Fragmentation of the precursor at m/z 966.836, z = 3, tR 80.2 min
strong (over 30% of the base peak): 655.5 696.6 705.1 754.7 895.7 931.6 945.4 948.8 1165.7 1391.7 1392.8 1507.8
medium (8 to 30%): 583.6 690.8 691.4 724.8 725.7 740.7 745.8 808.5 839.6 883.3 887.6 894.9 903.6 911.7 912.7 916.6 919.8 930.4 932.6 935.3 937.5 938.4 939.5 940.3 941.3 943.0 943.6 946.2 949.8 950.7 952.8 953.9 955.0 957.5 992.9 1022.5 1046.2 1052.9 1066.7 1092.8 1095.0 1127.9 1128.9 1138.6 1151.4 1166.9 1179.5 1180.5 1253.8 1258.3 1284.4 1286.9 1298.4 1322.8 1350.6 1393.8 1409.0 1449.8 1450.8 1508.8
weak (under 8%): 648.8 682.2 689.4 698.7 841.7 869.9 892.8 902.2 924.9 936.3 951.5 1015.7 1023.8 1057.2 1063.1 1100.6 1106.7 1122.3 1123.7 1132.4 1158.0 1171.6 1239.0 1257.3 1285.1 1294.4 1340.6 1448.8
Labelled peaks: y11 1165.7 | y13 +PE 1391.7 | y16^2 +H(+57.02)VV 892.8 | y19^2 +IID 1063.1 | y21^2 +TM 1179.5 | y23^2 +GT 1258.3 | y24^2 +G 1286.9 | b10 887.6 | b13^2 +IDH(+57.02) 655.5 | b14 +V 1409.0 | b14^2 705.1 | b15 +V 1507.8 | b15^2 754.7 | y13+i 1392.8 | b15+i 1508.8
Match: AALAGGTTMIIDH(+57.02)VVPEPGSSLLTSFEK
Chance of being right: 65%
Close rivals: AALAGGTTMIID(+57.02)HVVPEPGSSLLTSFEK 25%
The site of the modification is ambiguous.
Source protein: Dihydropyrimidinase-related protein 1 (Crmp1, P97427); Position in protein: 95-122; Species: Mus musculus

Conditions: Species of origin: Mus musculus. The sample: run type: fraction series; material: brain; extract: whole proteome, in-gel tryptic digest; fraction: 7. Cleaved with trypsin. Fragment spectra were generated by CID and measured on LTQ Orbitrap. Expect fragment mass errors of up to 0.5 m/z.